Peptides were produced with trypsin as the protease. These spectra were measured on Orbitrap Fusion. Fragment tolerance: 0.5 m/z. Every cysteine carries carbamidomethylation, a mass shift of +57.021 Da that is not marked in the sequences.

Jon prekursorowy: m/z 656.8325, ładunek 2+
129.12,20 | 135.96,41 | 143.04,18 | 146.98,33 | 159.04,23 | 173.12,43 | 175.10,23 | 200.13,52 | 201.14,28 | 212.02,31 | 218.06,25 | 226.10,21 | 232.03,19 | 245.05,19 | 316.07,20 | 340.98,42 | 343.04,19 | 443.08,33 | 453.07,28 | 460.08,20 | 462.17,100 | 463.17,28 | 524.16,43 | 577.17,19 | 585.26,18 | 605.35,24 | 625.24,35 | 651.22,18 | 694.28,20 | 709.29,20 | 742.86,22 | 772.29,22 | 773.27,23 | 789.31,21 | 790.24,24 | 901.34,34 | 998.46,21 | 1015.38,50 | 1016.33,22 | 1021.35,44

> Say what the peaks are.
y4+ (462.17), y2-H2O+ (200.13), y8+ (1015.38), a2+ (173.12), b5-NH3+ (524.16), imm(Y) (135.96), y5+ (625.24), y7+ (901.34), y1+ (146.98), y4+ 13C (463.17), y2+ (218.06), y6+ (772.29), y8+ 13C (1016.33), y8-NH3+ (998.46)

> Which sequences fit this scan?
  ISPNEFYPFAK	very high, 99%

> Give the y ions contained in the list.
y1, y2, y4, y5, y6, y7 and y8.

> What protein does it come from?
N-acetyltransferase domain-containing protein (Tery_3479, Q10YV5), residues 40 to 50.

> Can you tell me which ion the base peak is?
Identity of m/z 462.17: y4+ - the last 4 residues (PFAK), charge 1+.

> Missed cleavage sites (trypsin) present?
No missed sites.